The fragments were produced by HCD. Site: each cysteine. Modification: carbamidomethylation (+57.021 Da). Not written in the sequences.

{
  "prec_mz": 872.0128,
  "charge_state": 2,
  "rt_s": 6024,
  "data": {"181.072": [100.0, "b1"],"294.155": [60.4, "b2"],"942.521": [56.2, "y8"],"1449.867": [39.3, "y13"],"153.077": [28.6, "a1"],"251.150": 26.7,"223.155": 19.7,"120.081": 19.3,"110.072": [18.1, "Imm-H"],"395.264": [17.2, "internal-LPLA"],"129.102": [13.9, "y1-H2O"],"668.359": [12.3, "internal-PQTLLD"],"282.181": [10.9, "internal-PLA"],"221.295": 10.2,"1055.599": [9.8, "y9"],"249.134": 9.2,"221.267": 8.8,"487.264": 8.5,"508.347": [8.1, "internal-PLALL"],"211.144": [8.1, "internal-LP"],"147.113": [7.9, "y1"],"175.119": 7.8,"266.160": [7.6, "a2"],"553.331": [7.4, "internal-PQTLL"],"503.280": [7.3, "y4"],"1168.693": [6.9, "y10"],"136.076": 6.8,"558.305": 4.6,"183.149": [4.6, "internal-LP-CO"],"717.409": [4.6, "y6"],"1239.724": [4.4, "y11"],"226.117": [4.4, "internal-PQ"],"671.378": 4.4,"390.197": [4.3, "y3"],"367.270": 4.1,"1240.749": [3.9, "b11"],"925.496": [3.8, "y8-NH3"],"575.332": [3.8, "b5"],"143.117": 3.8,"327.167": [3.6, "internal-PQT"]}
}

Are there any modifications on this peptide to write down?
Yes, record carbamylation on the N-terminus.

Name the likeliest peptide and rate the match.
(carb)-HLPLALLPQTLLDQK (prob. 0.98)